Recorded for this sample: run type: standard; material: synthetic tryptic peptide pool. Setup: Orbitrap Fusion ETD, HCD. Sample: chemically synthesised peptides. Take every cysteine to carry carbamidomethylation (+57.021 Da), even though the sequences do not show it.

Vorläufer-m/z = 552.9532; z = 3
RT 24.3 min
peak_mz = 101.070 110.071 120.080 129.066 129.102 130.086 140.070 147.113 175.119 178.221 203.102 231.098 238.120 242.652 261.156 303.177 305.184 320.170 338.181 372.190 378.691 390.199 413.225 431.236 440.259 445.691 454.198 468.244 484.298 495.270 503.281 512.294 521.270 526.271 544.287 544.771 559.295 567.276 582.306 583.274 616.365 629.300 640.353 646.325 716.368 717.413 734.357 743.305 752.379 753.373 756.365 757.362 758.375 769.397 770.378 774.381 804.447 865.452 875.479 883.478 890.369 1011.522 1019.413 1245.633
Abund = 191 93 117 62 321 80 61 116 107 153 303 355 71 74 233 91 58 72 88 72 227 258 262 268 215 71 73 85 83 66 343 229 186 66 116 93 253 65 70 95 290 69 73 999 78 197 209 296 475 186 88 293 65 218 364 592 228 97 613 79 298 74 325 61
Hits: {"ISHPFSTLQSQQQR": 0.99}
Mods: none; Chemical formula: C71H113N23O23; Mass error: -0.1 ppm; Bond coverage: 9 of 13; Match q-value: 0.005
Ions assigned: imm. Q 101.070, imm. H 110.071, imm. F 120.080, y1 175.119, y2 303.177, b3-H2O 320.170, b3 338.181, y6-H2O^2 378.691, y3-H2O 413.225, y3 431.236, y4 559.295, b5 582.306, y5-NH3 629.300, y5 646.325, b7-H2O 752.379, y6-H2O 756.365, y6-NH3 757.362, b7 770.378, y6 774.381, b8-H2O 865.452, b8 883.478, b9 1011.522